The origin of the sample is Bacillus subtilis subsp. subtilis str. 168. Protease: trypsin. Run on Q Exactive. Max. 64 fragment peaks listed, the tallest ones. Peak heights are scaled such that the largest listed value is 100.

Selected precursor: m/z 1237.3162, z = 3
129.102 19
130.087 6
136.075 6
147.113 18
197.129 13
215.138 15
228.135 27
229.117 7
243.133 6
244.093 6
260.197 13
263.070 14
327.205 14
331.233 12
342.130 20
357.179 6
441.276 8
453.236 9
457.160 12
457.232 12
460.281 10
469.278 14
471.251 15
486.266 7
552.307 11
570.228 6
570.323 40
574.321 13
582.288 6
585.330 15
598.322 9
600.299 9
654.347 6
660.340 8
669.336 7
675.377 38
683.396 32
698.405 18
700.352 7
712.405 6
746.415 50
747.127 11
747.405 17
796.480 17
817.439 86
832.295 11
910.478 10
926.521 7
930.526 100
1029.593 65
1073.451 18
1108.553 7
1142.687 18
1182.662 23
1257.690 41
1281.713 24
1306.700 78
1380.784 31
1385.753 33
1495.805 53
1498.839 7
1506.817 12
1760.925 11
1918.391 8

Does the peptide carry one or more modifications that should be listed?
Yes, record oxidation on M19.

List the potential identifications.
EILDVIIKEEVVDPEDIDM[Oxidation]LQDLVLAATNEALK
Chance of being right: 0.99

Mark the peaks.
129.102 -> y1-H2O, 130.087 -> y1-NH3, 147.113 -> y1, 215.138 -> a2, 229.117 -> LD internal, 243.133 -> b2, 244.093 -> QD internal, 260.197 -> y2, 263.070 -> DM[Oxidation] internal, 331.233 -> y3, 342.130 -> DPE internal, 357.179 -> LQD internal, 453.236 -> b4-H2O, 457.232 -> EEVV internal, 460.281 -> y4, 471.251 -> b4, 552.307 -> b5-H2O, 570.323 -> b5, 574.321 -> y5, 675.377 -> y6, 683.396 -> b6, 746.415 -> y7, 796.480 -> b7, 817.439 -> y8, 910.478 -> b16-NH3^2, 930.526 -> y9, 1029.593 -> y10, 1142.687 -> y11, 1182.662 -> b10, 1257.690 -> y12, 1281.713 -> b11, 1380.784 -> b12, 1385.753 -> y13, 1495.805 -> b13, 1498.839 -> y14, 1760.925 -> y16